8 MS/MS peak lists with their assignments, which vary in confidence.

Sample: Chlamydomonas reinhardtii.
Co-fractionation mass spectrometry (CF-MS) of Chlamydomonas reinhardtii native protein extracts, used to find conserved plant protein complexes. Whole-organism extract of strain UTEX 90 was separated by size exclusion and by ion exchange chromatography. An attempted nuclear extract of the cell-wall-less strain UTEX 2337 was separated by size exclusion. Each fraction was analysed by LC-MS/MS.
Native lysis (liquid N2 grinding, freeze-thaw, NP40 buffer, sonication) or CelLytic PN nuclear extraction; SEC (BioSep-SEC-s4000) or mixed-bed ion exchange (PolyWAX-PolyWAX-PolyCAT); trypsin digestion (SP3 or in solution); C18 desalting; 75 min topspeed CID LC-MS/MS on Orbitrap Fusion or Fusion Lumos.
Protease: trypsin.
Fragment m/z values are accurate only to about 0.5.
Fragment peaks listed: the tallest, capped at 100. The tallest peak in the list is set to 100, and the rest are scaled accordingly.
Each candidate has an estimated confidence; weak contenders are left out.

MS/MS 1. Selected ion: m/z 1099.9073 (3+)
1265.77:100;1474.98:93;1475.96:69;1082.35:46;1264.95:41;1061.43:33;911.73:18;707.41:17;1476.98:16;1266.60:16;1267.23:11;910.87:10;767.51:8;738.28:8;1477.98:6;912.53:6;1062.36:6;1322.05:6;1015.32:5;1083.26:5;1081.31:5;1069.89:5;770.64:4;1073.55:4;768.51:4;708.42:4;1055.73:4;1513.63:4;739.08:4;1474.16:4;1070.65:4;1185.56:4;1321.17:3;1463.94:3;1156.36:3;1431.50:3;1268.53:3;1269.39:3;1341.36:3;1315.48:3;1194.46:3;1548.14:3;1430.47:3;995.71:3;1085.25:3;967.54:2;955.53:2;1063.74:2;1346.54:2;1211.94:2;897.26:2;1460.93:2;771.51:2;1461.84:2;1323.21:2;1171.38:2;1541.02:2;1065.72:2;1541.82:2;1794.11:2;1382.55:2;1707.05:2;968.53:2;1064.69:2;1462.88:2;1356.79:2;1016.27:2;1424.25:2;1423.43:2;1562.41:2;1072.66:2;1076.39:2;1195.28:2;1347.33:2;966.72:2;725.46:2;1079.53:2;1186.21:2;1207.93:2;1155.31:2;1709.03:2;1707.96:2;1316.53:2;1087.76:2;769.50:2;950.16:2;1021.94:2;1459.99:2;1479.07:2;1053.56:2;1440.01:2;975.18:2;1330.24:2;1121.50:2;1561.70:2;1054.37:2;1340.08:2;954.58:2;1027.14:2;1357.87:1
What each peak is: {"707.41": "y12++", "910.87": "b25+++", "1430.47": "b26++"}
Peptide call: DRVYAGVLITMQRPPNAGLNYGPFVEYVR isolated at M+2 (prob. 30%); else DRVYAGVLITMQRPPNAGLN(+0.98)YGPFVEYVR isolated at M+1 (prob. 15%); else DRVYAGVLITMQRPPN(+0.98)AGLNYGPFVEYVR isolated at M+1 (prob. 15%)

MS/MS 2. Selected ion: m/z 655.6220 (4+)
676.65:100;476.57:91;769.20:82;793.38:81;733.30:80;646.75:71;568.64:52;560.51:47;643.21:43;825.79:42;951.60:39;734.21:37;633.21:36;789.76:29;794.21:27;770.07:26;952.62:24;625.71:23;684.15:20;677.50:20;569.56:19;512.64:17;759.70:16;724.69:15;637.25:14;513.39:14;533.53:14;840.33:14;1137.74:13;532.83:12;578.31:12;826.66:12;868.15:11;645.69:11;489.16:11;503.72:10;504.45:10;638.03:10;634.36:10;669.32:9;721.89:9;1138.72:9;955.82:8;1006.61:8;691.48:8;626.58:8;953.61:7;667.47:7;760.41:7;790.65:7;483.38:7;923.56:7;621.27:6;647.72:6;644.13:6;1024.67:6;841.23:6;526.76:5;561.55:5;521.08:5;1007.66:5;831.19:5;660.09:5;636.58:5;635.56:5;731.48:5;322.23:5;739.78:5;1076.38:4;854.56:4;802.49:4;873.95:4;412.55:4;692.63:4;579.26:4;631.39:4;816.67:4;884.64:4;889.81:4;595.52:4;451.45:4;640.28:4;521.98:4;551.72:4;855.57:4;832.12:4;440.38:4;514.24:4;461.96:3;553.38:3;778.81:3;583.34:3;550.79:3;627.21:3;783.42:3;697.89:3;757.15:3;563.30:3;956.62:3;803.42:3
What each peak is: {"676.65": "y11++", "476.57": "y7++", "769.20": "b14-H2O++", "793.38": "y20+++", "733.30": "y12++", "568.64": "y9++", "560.51": "y14+++ or y4-H2O", "951.60": "y7", "789.76": "y13++", "952.62": "y7 isotope", "759.70": "y19+++", "840.33": "y14++", "532.83": "y8++", "578.31": "y4", "645.69": "y16+++", "489.16": "y12+++", "691.48": "y5", "322.23": "y2", "854.56": "y6", "692.63": "y5 isotope", "579.26": "y4 isotope"}
Peptide call: QLTNLDRVTILSEALPYLQKFR isolated at M+1 (prob. 98%)
Mods: none
Molecular formula: C119H196N32O34
Calculated monoisotopic mass: 2617.4592 Da
From protein: acetylglutamate kinase (CHLRE_01g015000v5, A8HPI1)

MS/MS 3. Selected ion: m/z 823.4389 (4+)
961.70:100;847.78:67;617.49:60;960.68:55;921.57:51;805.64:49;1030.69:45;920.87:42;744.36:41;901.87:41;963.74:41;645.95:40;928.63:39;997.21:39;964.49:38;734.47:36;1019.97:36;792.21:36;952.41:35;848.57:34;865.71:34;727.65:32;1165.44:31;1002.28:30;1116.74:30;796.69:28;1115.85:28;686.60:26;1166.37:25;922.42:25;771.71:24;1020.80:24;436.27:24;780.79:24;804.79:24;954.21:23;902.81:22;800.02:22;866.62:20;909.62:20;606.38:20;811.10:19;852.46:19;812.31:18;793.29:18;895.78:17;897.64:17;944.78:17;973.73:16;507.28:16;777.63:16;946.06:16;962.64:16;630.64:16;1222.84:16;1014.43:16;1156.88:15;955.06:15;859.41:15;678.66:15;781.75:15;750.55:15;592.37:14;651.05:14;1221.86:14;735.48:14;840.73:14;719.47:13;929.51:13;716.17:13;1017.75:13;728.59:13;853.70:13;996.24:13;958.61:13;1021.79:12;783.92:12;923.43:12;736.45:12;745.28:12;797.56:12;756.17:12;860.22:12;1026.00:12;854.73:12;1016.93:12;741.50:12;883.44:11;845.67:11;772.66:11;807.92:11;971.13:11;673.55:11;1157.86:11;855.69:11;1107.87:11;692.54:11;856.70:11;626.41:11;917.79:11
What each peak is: {"847.78": "y8", "960.68": "y9", "734.47": "y7", "792.21": "b16++", "865.71": "b17++", "1165.44": "b23++", "1002.28": "y29+++ or y19-H2O++", "1116.74": "y11", "1115.85": "b22++", "436.27": "y4", "606.38": "y6", "507.28": "y5", "1221.86": "b24++", "735.48": "y7 isotope"}
Peptide call: TIANAVVAADKTLDAQFSQNNGVLLQVAGTMK isolated at M+2 (prob. 80%); else TIANAVVAADKTLDAQFSQNN(+0.98)GVLLQVAGTMK isolated at M+1 (prob. 5%); else TIAN(+0.98)AVVAADKTLDAQFSQNNGVLLQVAGTMK isolated at M+1 (prob. 5%)
From protein: NTF2 domain-containing protein (CHLRE_02g092400v5, A0A2K3E1D1)

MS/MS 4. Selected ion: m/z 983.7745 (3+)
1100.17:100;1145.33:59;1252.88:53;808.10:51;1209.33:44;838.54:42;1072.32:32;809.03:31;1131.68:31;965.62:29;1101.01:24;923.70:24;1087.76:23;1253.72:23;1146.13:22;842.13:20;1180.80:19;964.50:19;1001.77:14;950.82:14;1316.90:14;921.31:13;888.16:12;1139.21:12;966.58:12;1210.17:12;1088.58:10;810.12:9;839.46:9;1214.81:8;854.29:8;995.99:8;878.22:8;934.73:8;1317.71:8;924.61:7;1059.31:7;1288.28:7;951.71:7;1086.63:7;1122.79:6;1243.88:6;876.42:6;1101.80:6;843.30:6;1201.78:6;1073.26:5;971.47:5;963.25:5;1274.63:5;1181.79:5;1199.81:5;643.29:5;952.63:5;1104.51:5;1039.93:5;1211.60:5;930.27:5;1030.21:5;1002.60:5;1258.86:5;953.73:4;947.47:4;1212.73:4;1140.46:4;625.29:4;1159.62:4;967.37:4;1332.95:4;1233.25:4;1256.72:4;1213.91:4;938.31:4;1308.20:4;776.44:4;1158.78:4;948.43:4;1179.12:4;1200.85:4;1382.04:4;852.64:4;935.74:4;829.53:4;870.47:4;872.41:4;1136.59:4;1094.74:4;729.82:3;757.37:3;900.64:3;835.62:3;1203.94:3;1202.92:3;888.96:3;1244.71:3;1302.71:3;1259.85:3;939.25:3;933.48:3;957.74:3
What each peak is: {"1145.33": "y21++", "1252.88": "y24++", "1209.33": "y23++", "838.54": "y14++", "923.70": "y16++", "1087.76": "y20++", "1180.80": "y22++", "964.50": "y7", "1001.77": "y18++", "1316.90": "y26++", "921.31": "y27+++", "888.16": "y15++", "1274.63": "b15", "1104.51": "b13", "776.44": "b9", "1302.71": "y11"}
Peptide call: STEGASGAN(+0.98)GDGVAVGC(+57.02)RPAAVPC(+57.02)C(+57.02)VLC(+57.02)R (prob. 90%)
Mods: deamidation on N9, carbamidomethylation on C17, carbamidomethylation on C24, carbamidomethylation on C25 and carbamidomethylation on C28
Molecular formula: C116H193N39O43S4
Calculated monoisotopic mass: 2948.2997 Da
Precursor error: +0.7 ppm
From protein: Cytoplasmic tRNA 2-thiolation protein 2 (CHLRE_01g043500v5, A0A2K3E7L8)

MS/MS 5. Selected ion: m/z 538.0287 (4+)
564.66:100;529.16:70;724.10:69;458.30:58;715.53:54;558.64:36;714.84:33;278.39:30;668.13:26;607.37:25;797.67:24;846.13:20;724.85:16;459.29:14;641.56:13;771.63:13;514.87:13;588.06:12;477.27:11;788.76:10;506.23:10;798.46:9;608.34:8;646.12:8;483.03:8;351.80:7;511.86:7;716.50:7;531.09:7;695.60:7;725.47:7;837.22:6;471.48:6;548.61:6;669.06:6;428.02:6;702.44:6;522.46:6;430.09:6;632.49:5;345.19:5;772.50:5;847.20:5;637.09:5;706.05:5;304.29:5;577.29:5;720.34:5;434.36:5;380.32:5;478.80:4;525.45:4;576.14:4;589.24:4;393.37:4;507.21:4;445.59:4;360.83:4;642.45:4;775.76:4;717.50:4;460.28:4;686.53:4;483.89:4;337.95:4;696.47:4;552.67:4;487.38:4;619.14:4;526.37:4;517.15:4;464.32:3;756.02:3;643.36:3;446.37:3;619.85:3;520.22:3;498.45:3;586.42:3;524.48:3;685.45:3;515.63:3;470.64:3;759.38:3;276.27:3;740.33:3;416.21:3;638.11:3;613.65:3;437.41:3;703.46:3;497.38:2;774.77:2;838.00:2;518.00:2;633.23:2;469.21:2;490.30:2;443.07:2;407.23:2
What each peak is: {"564.66": "y15+++", "724.10": "y13++", "458.30": "b4", "714.84": "b13++", "278.39": "b5++", "668.13": "b18+++", "607.37": "y5", "797.67": "y14++", "846.13": "y15++", "459.29": "b4 isotope", "641.56": "b12++", "771.63": "b14++", "514.87": "b14+++", "477.27": "b13+++ or y13-H2O+++", "506.23": "y4", "608.34": "y5 isotope", "345.19": "b3", "720.34": "y6", "507.21": "y4 isotope", "759.38": "b7", "276.27": "y2"}
Peptide call: RGMIPFGVQHGTFLTTEEK isolated at M+1 (prob. 99%)
Mods: none
Molecular formula: C96H150N26O28S
Calculated monoisotopic mass: 2147.0834 Da
From protein: CoA carboxyltransferase N-terminal domain-containing protein (CHLRE_12g484000v5, A0A2K3D1L8)

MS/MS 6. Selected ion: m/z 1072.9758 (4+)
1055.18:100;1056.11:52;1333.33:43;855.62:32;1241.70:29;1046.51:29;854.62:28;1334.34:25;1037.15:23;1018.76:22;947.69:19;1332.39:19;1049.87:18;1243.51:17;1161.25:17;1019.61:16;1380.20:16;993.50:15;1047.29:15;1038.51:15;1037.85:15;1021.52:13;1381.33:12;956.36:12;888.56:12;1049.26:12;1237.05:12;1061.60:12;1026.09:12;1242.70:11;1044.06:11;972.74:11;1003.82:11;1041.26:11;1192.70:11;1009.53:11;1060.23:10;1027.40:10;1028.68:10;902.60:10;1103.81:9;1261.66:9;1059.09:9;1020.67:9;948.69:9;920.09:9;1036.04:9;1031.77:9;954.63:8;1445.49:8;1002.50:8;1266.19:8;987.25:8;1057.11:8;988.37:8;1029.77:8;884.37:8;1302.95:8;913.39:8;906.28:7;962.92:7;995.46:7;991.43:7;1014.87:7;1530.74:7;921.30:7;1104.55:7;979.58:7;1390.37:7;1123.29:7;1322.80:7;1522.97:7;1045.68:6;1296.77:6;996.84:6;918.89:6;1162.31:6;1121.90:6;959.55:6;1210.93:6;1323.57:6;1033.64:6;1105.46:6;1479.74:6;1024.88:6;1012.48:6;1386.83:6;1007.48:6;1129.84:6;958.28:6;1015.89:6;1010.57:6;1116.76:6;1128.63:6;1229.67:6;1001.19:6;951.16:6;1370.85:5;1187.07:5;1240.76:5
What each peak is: {"1241.70": "b22++", "1380.20": "y23++", "993.50": "y7", "1002.50": "b9", "1530.74": "y26++"}
Peptide call: ATVLC(+57.02)NQNTILTAENC(+57.02)YDGIDN(+0.98)DGDGLIDKLDEDC(+57.02)WR isolated at M+1 (prob. 35%); else ATVLC(+57.02)NQN(+0.98)TILTAENC(+57.02)YDGIDNDGDGLIDKLDEDC(+57.02)WR isolated at M+1 (prob. 15%); else ATVLC(+57.02)NQNTILTAEN(+0.98)C(+57.02)YDGIDNDGDGLIDKLDEDC(+57.02)WR isolated at M+1 (prob. 15%); else ATVLC(+57.02)N(+0.98)QNTILTAENC(+57.02)YDGIDNDGDGLIDKLDEDC(+57.02)WR isolated at M+1 (prob. 10%)

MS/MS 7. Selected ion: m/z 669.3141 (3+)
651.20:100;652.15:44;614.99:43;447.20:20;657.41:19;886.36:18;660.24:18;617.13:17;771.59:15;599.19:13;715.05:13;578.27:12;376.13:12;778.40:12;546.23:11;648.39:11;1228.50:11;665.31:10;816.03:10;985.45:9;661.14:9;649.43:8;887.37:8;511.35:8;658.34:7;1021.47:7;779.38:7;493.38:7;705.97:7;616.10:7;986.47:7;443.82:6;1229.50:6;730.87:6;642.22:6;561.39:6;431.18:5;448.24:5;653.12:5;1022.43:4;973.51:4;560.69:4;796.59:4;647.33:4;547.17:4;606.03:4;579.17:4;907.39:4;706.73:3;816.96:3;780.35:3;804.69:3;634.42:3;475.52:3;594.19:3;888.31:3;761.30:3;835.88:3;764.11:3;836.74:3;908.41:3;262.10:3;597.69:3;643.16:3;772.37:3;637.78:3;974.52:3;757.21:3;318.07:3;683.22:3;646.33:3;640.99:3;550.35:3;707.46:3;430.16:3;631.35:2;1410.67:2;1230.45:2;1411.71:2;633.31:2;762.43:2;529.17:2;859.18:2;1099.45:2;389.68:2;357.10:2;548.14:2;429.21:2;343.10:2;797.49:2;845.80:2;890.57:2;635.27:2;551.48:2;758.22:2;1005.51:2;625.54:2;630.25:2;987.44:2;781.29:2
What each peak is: {"614.99": "b10++", "447.20": "y4", "886.36": "b7", "771.59": "b13-H2O++", "715.05": "b12++", "578.27": "y5", "376.13": "y3", "778.40": "y7", "546.23": "b4", "1228.50": "b10", "665.31": "y6", "816.03": "b14++", "985.45": "b8", "887.37": "b7 isotope", "511.35": "y9++", "1021.47": "y9", "986.47": "b8 isotope", "1229.50": "b10 isotope", "730.87": "y13++", "431.18": "b3", "448.24": "y4 isotope", "1022.43": "y9 isotope", "547.17": "b4 isotope", "579.17": "y5 isotope", "907.39": "y8", "761.30": "y7-NH3", "908.41": "y8 isotope", "262.10": "y2", "318.07": "b2", "430.16": "y4-NH3", "1410.67": "b12-H2O", "1411.71": "b12-H2O isotope", "1099.45": "b9", "429.21": "y4-H2O"}
Peptide call: VW(+31.99)LDPNEVNEISMANSR (prob. 85%)
Mods: dioxidation on W2
Molecular formula: C84H132N24O31S
Calculated monoisotopic mass: 2004.9211 Da
Precursor error: -0.3 ppm
From protein: Ribosomal protein L19 (CHLRE_02g075700v5, A8IA18)

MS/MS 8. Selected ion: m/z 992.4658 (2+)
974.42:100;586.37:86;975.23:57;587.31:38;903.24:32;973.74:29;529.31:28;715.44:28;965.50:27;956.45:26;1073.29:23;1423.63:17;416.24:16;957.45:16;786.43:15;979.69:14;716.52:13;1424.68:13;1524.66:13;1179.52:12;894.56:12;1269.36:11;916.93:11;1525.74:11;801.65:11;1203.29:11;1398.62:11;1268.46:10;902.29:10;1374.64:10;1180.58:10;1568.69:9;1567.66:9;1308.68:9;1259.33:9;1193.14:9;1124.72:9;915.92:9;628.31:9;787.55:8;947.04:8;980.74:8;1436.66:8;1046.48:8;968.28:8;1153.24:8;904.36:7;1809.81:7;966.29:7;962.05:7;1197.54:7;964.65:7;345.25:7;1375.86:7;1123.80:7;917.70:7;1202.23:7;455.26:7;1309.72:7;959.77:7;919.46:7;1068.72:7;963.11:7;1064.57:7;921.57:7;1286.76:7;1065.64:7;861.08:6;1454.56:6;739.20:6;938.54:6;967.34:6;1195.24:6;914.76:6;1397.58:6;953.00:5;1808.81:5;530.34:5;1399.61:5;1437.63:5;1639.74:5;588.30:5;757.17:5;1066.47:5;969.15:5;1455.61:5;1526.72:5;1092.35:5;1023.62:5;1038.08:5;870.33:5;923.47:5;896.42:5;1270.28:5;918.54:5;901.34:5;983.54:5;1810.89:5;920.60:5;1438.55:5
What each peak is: {"529.31": "y5", "715.44": "y7", "1423.63": "y13", "416.24": "y4", "786.43": "y8", "716.52": "y7 isotope", "1424.68": "y13 isotope", "1524.66": "y14", "1179.52": "y11", "1525.74": "y14 isotope", "1268.46": "b11", "902.29": "b8-NH3", "1180.58": "y11 isotope", "1568.69": "b14 isotope", "1567.66": "b14", "1308.68": "y12", "628.31": "y6", "787.55": "y8 isotope", "1046.48": "y10-H2O", "1809.81": "b17 isotope", "1197.54": "b10", "345.25": "y3", "1309.72": "y12 isotope", "919.46": "b8", "1064.57": "y10", "1454.56": "b13", "1808.81": "b17", "530.34": "y5 isotope", "1455.61": "b13 isotope", "901.34": "b8-H2O", "920.60": "b8 isotope"}
Peptide call: VMDITDEDM(+15.99)MASVIAGIR isolated at M+1 (prob. 90%); else VMDITDEDMM(+15.99)ASVIAGIR isolated at M+1 (prob. 10%)
Mods: oxidation on M9
Molecular formula: C81H139N21O30S3
Calculated monoisotopic mass: 1981.9159 Da
From protein: 60S acidic ribosomal protein P0 (CHLRE_12g520500v5, A8J5Z0)